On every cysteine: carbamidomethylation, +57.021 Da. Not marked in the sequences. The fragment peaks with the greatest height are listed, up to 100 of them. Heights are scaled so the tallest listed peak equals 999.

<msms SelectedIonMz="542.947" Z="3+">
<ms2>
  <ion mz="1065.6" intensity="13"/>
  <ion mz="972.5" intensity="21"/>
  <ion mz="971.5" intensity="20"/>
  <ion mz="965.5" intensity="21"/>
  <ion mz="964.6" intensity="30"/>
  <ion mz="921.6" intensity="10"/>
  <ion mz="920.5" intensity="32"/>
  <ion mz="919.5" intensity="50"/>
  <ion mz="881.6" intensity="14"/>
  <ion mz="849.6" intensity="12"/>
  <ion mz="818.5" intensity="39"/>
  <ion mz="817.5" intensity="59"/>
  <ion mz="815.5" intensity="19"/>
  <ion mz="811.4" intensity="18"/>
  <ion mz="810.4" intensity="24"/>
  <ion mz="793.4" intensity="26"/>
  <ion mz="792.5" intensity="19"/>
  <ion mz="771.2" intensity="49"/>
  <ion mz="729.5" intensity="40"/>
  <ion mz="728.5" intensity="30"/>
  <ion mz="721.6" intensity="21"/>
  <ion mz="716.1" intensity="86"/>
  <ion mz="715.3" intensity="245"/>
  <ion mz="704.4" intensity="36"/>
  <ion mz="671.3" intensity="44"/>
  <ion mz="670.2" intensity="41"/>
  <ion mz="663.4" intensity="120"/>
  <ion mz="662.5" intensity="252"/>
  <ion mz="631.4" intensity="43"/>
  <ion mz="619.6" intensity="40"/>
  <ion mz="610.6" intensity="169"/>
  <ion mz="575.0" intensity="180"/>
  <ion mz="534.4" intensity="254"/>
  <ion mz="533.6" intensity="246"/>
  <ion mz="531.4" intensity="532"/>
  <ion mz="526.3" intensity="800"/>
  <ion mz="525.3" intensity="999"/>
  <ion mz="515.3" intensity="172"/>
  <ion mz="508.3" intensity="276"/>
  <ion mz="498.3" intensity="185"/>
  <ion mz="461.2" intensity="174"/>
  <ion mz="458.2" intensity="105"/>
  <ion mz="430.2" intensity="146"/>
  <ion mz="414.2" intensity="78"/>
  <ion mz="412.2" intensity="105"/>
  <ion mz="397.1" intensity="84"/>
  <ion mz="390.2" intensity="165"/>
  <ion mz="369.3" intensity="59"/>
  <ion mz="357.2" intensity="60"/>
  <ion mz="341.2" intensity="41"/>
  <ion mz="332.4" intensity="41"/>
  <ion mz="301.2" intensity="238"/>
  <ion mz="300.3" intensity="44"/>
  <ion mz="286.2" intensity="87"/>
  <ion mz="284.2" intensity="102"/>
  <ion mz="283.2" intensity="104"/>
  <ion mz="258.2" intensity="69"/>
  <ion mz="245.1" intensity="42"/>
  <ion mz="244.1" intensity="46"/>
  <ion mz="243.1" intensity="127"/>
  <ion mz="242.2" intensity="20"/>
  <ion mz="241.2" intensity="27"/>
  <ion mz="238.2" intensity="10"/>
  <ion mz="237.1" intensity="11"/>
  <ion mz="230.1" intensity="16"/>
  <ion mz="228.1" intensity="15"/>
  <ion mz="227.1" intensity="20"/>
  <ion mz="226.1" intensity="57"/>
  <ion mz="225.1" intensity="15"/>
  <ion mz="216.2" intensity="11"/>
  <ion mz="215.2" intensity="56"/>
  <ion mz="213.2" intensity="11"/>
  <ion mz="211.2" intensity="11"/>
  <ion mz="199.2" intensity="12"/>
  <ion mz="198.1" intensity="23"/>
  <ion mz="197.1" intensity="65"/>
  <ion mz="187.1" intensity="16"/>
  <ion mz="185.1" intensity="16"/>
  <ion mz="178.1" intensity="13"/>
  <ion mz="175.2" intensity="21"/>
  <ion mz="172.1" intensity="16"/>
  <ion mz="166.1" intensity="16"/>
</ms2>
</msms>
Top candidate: WVGDVFIFTTATNR - highly likely
Molecular formula: C76H111N19O21 | Calculated monoisotopic mass: 1625.8202 Da | Share of listed intensity explained: 26% | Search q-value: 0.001 | Taxon: Saccharomyces cerevisiae | Residues the ladder does not order: W1-V2, G3-D4, V5-F6, T12-N13
Peak identities:
- 175.2: y1
- 390.2: y3
- 461.2: y4
- 332.4: y6++
- 810.4: y7
- 671.3: y12++
- 286.2: b2
- 458.2: b4
- 704.4: b6
- 817.5: b7
- 964.6: b8
- 533.6: b9++
- 619.6: b11++
- 793.4: y7-NH3
- 662.5: y12-H2O++
- 575.0: b10-H2O++
- 610.6: b11-H2O++
- 258.2: a2
- 430.2: a4
- 818.5: b7 M+1
- 965.5: b8 M+1

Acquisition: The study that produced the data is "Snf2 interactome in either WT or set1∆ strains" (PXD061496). The sample was prepared from Saccharomyces cerevisiae. Recorded for this sample: material: Snf2-GFP affinity purification; extract: GFP nanobody pull-down, in-gel trypsin digest. Cleavage enzyme: trypsin. Spectra were acquired on Orbitrap Fusion. Fragment tolerance: 0.5 m/z.